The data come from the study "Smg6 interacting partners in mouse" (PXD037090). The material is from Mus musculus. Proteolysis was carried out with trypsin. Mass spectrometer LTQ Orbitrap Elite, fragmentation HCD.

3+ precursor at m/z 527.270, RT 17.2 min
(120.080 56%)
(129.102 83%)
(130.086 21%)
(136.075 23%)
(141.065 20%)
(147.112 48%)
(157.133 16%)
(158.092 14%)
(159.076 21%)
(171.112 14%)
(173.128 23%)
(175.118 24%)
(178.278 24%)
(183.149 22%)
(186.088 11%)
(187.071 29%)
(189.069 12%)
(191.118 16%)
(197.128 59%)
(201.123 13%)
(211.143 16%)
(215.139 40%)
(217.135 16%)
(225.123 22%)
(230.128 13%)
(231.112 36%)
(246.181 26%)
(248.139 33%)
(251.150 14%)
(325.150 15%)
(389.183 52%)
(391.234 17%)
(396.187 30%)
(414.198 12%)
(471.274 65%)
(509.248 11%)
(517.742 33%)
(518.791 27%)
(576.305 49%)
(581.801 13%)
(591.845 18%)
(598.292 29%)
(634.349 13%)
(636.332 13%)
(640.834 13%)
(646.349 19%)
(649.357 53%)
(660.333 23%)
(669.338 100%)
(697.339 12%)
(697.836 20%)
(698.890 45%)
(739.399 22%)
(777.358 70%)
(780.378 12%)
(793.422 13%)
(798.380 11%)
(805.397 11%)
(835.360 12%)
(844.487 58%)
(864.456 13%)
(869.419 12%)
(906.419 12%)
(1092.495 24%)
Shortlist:
1. ELGEDGLRAYTEVK (prob. 90%)
Elemental formula: C68H110N18O25 | Calculated mass: 1578.7890 Da | Matched intensity: 28% | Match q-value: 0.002 | Species: Mus musculus
Peak labels: 669.338 (y12^2+), 129.102 (y1-18), 576.305 (y10^2+), 147.112 (y1), 215.139 (a2), 518.791 (y9^2+), 246.181 (y2), 660.333 (y12-18^2+), 136.075 (Imm-Y), 225.123 (b2-18), 130.086 (y1-17), 230.128 (y4-17^2+)